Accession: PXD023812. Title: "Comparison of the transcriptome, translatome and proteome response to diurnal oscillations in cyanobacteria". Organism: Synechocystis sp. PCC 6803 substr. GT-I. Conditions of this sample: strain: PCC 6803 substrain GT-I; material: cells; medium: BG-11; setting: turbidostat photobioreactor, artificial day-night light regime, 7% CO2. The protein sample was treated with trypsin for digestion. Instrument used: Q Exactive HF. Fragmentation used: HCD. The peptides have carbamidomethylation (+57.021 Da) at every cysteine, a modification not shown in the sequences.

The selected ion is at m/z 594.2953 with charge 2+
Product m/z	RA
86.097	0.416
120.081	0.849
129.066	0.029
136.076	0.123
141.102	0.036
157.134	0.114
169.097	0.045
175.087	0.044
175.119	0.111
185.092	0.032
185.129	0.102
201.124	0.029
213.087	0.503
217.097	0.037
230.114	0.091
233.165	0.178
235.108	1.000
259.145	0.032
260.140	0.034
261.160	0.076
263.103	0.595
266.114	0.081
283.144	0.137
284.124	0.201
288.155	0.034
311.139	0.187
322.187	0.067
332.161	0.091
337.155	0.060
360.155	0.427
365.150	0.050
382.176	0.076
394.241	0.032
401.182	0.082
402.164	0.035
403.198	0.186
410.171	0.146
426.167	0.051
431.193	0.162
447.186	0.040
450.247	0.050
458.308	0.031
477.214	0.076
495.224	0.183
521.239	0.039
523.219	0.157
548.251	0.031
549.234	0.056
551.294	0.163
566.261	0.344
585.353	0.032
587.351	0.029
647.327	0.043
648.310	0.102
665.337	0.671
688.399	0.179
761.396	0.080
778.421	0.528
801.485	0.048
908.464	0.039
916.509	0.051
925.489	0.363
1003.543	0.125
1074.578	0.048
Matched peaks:
y1 175.119
y2 322.187
y3 450.247
y4 551.294
y5 665.337
y6 778.421
y7 925.489
b2 263.103
b3 410.171
y5-H2O 647.327
y5-NH3 648.310
y6-NH3 761.396
y7-NH3 908.464
a2 235.108
a3 382.176
TQ internal 230.114
FL-CO internal 233.165
FL internal 261.160
imm. L/I 86.097
imm. F 120.081
Top candidate: DFFLNTQFR
ID confidence: 99%
Alternative assignments: none
Elemental formula: C56H78N14O15; Calculated mass: 1186.5771 Da; Precursor mass error: -0.9 ppm; Intensity explained: 56%; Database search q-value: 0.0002; Protein: Uncharacterized protein sll1526 (sll1526, P74360); Position in protein: 285-293; Taxon: Synechocystis sp.; Neutral mass: 1186.576 Da; Order taken from the database: D1-F2